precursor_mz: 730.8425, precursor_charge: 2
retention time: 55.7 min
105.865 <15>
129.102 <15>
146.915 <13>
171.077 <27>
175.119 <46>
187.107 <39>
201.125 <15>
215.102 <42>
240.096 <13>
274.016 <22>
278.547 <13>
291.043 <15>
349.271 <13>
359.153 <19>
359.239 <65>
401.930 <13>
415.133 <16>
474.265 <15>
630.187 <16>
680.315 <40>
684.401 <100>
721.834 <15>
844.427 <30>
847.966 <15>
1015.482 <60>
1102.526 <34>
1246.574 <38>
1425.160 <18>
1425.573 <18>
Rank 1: TP[Oxidation]GSSGNC[Carbamidomethyl]PIDALR (0.90)
Mods: oxidation on P2 and carbamidomethylation on C8
Chemical formula: C58H97N19O23S
Explained intensity: 71%
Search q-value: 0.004
Ion assignments:
105.865 <15> none
129.102 <15> none
146.915 <13> none
171.077 <27> P[Oxidation]G internal
175.119 <46> y1
187.107 <39> a2
201.125 <15> none
215.102 <42> b2
240.096 <13> none
274.016 <22> none
278.547 <13> none
291.043 <15> none
349.271 <13> none
359.153 <19> b4
359.239 <65> y3
401.930 <13> none
415.133 <16> none
474.265 <15> y4
630.187 <16> none
680.315 <40> y13++
684.401 <100> y6
721.834 <15> precursor-H2O++
844.427 <30> y7
847.966 <15> none
1015.482 <60> y9
1102.526 <34> y10
1246.574 <38> y12
1425.160 <18> none
1425.573 <18> none

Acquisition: Species listed for the study: Physcomitrium patens and Arabidopsis thaliana. Proteolysis was carried out with trypsin. Which instrument? Q Exactive.